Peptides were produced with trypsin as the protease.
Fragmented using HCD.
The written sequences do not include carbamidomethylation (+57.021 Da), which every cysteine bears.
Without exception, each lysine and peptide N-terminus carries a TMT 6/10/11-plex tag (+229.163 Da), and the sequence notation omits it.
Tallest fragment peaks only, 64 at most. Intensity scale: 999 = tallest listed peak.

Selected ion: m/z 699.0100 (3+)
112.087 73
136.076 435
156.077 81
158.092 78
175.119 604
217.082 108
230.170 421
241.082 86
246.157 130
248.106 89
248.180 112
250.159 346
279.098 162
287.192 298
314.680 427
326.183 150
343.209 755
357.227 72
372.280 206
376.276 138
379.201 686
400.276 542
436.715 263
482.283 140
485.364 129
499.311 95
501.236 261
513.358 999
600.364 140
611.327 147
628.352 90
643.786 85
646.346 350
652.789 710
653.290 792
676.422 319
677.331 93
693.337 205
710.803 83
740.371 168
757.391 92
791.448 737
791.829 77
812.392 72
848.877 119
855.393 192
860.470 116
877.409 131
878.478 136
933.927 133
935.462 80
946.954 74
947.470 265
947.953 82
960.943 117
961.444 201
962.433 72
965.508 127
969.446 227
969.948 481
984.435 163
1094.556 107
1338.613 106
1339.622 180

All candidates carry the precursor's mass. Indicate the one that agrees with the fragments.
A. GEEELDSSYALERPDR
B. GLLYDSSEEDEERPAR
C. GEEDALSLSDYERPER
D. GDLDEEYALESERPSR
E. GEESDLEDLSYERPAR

Answer: B
Matching b and y ions: 3 for A, 23 for B, 3 for C, 3 for D and 9 for E.

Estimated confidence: very strong
Explained peaks:
* 513.358 = b3
* 653.290 = y11++ M+1
* 343.209 = y3
* 791.448 = b5
* 652.789 = y11++
* 379.201 = y6++
* 175.119 = y1
* 400.276 = b2
* 136.076 = imm(Y)
* 314.680 = y5++
* 230.170 = whole tag
* 250.159 = y4++
* 676.422 = b4
* 287.192 = b1
* 436.715 = y7++
* 501.236 = y8++
* 372.280 = a2
* 693.337 = parent-NH3+++
* 961.444 = b15++ M+1
* 855.393 = y7-NH3
* 740.371 = y6-NH3
* 984.435 = y8-NH3
* 279.098 = YD internal
* 326.183 = y3-NH3
* 611.327 = y5-NH3
* 482.283 = y4-NH3
* 878.478 = b6
* 246.157 = y2
* 485.364 = a3
* 965.508 = b7
* 960.943 = b15++
* 860.470 = b6-H2O
* 217.082 = SE internal
* 1094.556 = b8
* 1338.613 = b10
* 499.311 = y4
* 757.391 = y6
* 628.352 = y5
* 643.786 = y11-H2O++
* 158.092 = y1-NH3
* 791.829 = y13++
* 112.087 = imm(R-NH3)